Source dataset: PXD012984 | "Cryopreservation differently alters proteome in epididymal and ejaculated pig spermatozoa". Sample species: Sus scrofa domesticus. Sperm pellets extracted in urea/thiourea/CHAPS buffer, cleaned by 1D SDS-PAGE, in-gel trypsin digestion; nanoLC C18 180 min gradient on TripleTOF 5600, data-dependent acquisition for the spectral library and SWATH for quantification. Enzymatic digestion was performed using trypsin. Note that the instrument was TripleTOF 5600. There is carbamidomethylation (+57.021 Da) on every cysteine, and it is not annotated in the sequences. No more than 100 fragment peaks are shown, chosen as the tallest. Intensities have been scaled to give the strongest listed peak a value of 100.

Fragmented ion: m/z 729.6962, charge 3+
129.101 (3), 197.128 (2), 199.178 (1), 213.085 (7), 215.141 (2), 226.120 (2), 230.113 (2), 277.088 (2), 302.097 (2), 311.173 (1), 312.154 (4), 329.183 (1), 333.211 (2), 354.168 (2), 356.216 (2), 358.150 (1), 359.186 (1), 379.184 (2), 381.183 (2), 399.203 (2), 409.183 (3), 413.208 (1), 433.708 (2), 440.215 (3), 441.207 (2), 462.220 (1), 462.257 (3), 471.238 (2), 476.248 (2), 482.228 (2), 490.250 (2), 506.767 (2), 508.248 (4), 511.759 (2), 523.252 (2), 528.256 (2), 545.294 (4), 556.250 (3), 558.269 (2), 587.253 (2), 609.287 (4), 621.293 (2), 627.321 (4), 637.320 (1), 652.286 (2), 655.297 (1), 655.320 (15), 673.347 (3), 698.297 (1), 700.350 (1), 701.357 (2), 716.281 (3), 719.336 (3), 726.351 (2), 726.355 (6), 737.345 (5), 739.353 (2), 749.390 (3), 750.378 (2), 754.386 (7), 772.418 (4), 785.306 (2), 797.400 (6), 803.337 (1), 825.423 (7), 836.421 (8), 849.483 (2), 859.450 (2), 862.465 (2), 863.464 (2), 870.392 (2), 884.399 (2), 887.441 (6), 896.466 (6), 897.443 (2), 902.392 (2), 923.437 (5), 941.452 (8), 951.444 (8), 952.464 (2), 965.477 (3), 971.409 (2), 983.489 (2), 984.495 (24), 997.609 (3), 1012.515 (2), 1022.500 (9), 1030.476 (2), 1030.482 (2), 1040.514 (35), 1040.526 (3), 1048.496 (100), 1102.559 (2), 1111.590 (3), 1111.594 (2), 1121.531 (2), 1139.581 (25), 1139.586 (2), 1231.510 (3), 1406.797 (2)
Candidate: VPSSHFVAASGVPDVQM[+15.9949]ESVK, 0.99
Mods: oxidation on M17; Formula: C95H151N25O32S; Theoretical neutral mass: 2186.0678 Da; Precursor error: -0.5 ppm; Residues whose order the peaks leave open: V1-P2, S4-H5, S19-K21
Peaks accounted for: {"1048.496": "y9", "1040.514": "b11", "984.495": "y9-64", "655.320": "b6", "1022.500": "b11-18", "951.444": "y8", "836.421": "y7", "754.386": "b7", "213.085": "int(PD)", "825.423": "b8", "887.441": "y8-64", "896.466": "b9", "737.345": "y6", "508.248": "b5", "627.321": "a6", "772.418": "y7-64", "545.294": "y5-64", "609.287": "y5", "312.154": "int(VPD)", "1111.590": "a12", "719.336": "y6-18", "556.250": "int(PSSHF)", "440.215": "int(PDVQ)", "673.347": "y6-64", "409.183": "int(PSSH)", "129.101": "y1-18", "462.257": "y4", "965.477": "b10-18", "952.464": "y18^2", "471.238": "int(SHFV)", "511.759": "b11-18^2", "1012.515": "a11", "983.489": "b10", "333.211": "y3", "1139.586": "b12", "197.128": "b2", "1030.482": "y9-18", "230.113": "int(AAS)", "637.320": "b6-18", "329.183": "int(VAAS)"}